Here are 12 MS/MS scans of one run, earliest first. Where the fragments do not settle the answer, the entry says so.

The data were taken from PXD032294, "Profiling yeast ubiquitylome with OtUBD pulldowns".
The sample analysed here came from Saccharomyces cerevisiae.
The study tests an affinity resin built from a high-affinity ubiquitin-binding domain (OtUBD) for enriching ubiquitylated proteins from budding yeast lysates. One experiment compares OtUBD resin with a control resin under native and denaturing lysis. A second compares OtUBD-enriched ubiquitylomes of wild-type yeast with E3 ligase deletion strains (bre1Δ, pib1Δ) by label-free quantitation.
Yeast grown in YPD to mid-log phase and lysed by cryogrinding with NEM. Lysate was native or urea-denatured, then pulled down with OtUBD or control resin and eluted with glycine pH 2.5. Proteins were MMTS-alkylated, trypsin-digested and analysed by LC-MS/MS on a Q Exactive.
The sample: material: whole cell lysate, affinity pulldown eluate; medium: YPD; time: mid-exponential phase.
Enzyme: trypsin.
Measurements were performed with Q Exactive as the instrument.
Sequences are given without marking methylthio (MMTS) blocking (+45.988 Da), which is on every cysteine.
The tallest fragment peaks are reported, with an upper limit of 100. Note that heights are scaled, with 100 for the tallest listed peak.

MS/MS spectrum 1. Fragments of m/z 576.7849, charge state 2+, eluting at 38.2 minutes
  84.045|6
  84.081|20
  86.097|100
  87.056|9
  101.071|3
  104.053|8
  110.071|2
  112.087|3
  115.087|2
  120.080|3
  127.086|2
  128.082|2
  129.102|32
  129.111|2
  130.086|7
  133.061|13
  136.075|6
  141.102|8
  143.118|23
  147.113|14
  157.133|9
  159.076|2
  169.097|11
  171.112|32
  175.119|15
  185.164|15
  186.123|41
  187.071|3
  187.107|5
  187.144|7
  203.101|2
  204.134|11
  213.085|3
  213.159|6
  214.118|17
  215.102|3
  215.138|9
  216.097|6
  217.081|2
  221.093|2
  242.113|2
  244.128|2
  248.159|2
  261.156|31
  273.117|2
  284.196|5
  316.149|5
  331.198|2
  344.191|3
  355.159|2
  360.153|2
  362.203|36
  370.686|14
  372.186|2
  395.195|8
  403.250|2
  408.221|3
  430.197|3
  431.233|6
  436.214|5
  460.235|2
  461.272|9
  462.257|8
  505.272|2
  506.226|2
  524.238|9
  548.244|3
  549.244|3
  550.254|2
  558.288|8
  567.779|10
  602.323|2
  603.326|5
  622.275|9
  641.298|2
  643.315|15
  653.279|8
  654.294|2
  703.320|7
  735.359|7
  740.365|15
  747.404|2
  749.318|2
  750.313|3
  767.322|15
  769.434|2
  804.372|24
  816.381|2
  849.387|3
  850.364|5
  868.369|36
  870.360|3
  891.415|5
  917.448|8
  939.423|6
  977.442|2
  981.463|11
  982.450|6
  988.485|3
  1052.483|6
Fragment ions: nothing assigned
Proposed sequence: unidentified

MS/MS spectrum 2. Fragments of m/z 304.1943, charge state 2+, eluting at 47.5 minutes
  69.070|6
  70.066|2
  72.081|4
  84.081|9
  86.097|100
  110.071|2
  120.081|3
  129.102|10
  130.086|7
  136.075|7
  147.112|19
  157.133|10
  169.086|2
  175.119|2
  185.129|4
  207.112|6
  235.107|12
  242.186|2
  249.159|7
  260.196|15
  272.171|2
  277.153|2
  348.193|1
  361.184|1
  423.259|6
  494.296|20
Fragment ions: nothing assigned
Proposed sequence: not identified

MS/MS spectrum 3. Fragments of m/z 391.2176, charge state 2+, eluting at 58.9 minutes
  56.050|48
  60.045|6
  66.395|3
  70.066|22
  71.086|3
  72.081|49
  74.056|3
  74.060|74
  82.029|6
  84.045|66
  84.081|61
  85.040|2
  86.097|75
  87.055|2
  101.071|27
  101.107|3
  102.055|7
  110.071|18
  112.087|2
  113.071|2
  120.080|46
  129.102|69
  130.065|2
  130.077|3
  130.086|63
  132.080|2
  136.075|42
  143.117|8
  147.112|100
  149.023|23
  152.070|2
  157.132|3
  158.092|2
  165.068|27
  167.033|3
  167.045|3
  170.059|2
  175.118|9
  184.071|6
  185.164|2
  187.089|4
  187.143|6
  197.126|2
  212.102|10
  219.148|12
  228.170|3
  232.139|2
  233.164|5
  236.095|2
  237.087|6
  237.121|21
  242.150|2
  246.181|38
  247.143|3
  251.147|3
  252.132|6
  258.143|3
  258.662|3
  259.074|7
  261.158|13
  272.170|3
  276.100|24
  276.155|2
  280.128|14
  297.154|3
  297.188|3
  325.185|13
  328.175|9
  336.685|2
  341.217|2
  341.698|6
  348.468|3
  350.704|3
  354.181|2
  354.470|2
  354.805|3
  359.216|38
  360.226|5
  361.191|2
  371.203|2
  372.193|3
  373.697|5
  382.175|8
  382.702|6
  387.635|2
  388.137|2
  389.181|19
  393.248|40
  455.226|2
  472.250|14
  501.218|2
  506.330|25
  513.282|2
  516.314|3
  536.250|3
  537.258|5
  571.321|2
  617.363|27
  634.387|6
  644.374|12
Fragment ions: nothing assigned
Proposed sequence: none found

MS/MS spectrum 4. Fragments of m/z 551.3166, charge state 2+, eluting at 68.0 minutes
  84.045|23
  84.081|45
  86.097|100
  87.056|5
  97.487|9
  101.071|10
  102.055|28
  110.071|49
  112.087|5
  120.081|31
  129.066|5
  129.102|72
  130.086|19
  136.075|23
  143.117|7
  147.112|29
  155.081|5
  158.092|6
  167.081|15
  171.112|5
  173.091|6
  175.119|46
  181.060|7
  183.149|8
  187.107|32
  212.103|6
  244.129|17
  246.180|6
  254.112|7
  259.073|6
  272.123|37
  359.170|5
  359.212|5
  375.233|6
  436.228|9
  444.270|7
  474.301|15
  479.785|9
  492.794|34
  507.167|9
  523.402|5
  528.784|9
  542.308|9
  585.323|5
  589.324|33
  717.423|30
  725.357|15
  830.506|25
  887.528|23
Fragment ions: nothing assigned
Proposed sequence: unidentified

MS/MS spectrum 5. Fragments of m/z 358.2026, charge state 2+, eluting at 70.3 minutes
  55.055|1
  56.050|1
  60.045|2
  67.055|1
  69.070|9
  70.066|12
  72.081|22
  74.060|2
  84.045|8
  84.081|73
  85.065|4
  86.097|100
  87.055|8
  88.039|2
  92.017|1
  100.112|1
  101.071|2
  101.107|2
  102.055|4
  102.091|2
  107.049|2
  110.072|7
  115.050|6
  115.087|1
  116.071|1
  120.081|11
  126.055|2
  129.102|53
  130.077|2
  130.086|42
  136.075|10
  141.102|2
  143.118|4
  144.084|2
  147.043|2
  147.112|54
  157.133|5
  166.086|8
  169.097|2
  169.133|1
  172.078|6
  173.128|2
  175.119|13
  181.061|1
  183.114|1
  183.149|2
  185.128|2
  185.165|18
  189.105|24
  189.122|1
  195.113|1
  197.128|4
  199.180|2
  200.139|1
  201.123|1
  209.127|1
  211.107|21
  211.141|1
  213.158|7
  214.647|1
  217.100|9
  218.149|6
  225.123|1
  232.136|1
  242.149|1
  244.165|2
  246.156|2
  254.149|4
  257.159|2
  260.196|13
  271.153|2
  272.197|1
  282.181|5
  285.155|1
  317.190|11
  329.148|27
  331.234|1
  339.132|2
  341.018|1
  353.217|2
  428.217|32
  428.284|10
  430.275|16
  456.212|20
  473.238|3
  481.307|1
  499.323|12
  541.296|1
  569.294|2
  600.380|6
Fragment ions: nothing assigned
Proposed sequence: unidentified

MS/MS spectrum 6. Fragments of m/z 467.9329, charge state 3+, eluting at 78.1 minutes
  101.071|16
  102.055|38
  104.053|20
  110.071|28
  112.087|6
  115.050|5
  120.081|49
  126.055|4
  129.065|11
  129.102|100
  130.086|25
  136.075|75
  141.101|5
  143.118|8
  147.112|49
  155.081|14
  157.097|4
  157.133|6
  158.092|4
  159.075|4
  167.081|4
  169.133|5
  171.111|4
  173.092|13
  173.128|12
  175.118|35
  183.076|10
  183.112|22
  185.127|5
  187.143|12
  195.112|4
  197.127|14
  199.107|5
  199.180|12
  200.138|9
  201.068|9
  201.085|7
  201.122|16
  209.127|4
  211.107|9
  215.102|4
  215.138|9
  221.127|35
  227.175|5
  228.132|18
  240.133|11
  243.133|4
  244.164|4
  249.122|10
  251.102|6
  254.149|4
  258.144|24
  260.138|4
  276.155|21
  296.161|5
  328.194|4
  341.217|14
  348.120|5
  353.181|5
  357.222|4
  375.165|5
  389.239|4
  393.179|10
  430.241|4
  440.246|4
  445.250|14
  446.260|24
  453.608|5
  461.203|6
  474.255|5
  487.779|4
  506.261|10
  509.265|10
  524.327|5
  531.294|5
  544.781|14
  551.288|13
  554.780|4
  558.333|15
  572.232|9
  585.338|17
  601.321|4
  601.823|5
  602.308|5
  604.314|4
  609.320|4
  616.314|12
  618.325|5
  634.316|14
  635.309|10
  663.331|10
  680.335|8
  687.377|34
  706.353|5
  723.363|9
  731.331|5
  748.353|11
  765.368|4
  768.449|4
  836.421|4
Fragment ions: nothing assigned
Proposed sequence: none found

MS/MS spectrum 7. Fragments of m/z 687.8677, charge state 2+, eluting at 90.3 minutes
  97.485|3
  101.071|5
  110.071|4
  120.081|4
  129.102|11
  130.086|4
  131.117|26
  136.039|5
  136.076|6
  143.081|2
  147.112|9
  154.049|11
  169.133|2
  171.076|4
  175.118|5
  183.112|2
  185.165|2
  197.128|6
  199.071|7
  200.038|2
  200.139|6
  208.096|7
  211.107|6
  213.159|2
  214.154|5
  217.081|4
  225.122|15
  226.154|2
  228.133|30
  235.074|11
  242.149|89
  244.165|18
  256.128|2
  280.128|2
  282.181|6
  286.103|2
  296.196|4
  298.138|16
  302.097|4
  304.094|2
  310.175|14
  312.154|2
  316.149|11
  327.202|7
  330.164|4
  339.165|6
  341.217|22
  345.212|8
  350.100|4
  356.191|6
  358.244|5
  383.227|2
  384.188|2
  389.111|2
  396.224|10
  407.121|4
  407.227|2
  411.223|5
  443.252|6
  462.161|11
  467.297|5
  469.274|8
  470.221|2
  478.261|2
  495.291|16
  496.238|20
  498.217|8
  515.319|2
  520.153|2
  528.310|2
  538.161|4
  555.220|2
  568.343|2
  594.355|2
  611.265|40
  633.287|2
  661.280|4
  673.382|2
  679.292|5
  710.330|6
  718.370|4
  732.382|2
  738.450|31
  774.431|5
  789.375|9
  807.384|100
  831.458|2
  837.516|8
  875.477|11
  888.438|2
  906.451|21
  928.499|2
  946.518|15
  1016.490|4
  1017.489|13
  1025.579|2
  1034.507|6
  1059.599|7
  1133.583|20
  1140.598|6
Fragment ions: nothing assigned
Proposed sequence: unknown

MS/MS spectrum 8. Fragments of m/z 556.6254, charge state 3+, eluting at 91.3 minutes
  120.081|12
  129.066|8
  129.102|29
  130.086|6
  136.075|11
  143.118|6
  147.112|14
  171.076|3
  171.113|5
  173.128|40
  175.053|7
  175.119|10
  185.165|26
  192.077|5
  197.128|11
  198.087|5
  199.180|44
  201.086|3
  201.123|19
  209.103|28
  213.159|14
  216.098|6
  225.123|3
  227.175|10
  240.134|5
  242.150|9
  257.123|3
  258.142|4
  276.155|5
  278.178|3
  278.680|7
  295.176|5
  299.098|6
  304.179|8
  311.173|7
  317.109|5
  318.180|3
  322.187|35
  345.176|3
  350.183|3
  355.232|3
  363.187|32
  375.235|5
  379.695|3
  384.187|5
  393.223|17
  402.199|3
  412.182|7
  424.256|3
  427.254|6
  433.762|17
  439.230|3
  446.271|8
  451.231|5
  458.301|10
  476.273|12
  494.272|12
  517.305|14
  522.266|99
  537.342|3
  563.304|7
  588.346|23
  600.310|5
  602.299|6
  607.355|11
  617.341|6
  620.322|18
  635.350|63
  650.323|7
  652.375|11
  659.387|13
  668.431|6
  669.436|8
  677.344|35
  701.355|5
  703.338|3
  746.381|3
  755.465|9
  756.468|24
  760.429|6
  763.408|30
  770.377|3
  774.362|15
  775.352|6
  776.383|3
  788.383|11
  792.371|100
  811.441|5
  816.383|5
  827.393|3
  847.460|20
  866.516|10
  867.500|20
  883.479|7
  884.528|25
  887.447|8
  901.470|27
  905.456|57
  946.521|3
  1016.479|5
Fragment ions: nothing assigned
Proposed sequence: unidentified

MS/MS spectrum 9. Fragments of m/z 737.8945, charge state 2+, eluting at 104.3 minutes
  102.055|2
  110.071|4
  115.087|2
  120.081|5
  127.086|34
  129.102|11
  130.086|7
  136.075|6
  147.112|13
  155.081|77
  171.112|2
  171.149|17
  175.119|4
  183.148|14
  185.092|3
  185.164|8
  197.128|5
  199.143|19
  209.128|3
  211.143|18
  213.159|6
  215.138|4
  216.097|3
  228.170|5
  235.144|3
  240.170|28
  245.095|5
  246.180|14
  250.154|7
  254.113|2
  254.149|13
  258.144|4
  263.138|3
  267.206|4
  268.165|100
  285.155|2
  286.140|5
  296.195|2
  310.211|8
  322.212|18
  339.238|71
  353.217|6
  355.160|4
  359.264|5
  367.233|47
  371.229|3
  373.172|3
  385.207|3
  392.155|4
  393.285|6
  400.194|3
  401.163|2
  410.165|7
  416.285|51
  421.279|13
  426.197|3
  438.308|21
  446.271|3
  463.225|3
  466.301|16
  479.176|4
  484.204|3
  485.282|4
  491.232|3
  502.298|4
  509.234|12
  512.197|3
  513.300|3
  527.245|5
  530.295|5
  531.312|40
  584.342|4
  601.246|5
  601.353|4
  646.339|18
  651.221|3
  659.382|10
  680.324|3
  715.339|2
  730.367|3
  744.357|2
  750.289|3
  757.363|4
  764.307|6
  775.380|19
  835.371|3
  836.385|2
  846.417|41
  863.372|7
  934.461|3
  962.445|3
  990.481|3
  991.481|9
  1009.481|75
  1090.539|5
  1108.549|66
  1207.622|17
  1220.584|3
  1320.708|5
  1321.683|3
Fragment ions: nothing assigned
Proposed sequence: unidentified

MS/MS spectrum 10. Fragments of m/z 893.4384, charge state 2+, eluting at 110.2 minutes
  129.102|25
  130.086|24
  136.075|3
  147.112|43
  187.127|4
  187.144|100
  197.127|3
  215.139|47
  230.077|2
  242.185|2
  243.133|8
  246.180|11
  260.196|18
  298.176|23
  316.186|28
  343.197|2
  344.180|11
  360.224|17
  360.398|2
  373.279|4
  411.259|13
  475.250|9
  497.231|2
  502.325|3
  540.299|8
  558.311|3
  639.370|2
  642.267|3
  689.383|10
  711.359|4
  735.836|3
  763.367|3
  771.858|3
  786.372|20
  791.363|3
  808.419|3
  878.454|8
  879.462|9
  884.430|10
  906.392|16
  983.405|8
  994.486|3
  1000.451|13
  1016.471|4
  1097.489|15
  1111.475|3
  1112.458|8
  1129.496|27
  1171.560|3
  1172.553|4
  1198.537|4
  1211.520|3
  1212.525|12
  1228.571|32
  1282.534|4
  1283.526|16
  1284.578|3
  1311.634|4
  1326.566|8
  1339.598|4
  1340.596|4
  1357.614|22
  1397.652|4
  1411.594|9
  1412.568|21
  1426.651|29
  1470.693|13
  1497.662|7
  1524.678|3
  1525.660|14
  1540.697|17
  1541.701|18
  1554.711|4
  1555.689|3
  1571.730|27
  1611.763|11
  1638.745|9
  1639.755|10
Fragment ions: nothing assigned
Proposed sequence: none found

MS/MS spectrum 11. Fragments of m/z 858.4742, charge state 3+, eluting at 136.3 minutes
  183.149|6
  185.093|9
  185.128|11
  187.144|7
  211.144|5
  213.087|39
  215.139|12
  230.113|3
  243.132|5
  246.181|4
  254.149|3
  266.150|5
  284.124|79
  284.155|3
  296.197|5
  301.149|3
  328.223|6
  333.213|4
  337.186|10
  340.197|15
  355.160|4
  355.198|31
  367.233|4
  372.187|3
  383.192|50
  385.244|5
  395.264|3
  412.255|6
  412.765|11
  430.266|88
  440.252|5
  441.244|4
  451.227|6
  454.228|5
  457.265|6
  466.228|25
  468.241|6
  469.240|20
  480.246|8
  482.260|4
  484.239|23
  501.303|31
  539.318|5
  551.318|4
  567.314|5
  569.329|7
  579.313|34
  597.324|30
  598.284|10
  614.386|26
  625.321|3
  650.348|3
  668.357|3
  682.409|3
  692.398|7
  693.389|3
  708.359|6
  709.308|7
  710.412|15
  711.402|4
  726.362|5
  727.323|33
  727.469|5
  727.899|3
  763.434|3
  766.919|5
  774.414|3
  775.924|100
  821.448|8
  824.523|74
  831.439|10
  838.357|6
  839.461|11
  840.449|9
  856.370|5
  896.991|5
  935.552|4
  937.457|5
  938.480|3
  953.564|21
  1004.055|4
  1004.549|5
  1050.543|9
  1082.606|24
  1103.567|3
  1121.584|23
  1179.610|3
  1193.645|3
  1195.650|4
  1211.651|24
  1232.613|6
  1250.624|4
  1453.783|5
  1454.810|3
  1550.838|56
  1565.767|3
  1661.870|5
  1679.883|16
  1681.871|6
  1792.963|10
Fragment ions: nothing assigned
Proposed sequence: unidentified

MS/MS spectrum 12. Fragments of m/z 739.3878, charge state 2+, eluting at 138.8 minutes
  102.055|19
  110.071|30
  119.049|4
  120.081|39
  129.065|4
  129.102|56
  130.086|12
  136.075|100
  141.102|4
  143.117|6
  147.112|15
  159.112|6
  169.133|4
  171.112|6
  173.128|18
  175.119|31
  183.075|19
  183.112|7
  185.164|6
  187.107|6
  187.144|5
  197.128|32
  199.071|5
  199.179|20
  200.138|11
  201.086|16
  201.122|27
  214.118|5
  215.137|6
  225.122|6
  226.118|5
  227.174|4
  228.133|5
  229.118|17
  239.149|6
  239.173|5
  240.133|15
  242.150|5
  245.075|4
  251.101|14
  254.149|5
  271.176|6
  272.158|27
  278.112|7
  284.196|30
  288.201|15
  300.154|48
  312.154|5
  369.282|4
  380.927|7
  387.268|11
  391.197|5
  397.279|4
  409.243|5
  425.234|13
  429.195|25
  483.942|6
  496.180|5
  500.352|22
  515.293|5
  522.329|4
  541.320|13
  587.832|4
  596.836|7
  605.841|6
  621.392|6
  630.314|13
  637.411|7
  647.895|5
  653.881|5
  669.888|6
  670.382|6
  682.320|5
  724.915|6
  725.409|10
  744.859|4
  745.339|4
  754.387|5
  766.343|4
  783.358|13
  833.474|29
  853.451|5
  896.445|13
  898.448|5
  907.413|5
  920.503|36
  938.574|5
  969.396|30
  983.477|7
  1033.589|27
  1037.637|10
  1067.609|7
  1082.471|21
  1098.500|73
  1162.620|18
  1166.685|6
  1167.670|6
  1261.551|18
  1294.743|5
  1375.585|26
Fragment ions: nothing assigned
Proposed sequence: unassigned